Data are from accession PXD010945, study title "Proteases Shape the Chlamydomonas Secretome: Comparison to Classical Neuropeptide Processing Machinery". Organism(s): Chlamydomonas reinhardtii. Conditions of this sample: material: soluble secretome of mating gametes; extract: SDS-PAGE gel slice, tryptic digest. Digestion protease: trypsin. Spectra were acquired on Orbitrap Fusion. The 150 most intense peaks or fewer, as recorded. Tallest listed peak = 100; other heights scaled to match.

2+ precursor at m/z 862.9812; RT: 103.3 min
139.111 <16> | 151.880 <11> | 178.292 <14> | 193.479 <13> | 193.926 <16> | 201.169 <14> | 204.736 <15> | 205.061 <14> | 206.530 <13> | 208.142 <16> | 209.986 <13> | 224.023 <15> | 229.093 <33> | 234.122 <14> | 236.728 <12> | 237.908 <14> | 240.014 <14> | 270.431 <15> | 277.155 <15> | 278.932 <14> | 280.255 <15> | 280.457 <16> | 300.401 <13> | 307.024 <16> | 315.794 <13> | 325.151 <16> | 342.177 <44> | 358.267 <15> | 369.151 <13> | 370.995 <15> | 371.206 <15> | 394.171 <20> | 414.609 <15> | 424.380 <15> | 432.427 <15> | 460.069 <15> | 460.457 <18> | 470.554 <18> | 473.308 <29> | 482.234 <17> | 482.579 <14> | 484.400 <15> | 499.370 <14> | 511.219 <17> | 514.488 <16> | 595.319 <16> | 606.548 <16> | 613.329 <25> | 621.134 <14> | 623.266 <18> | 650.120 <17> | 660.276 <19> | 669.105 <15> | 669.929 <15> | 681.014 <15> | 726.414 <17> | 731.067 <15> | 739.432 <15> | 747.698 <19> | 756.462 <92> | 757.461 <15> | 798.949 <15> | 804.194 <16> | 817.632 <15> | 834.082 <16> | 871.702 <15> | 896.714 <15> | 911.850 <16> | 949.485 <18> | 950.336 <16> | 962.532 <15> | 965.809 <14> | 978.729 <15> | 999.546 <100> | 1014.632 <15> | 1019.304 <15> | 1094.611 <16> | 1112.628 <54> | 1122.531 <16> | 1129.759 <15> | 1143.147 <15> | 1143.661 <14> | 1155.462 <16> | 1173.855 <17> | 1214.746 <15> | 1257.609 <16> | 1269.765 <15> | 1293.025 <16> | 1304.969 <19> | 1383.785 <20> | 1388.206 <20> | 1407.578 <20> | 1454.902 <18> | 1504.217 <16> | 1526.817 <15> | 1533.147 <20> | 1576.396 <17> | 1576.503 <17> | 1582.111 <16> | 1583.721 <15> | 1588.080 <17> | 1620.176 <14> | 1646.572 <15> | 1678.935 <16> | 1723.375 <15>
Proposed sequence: NNLSAILGADPSVVNIK (prob. 0.90)
Mods: none
Error: +0.6 ppm
Matched intensity: 27%
Bonds covered: 6 of 16
From protein: 2-C-methyl-D-erythritol 2,4-cyclodiphosphate synthase (CHLRE_12g503550v5, A8IJL3)
Assignments: 999.546 -> y10, 756.462 -> y7, 1112.628 -> y11, 342.177 -> b3, 229.093 -> b2, 473.308 -> y4, 613.329 -> b6, 1383.785 -> y14, 726.414 -> b7, 482.234 -> b5-H2O, 595.319 -> b6-H2O, 1094.611 -> y11-H2O, 325.151 -> b3-NH3, 757.461 -> y7 13C, 739.432 -> y7-NH3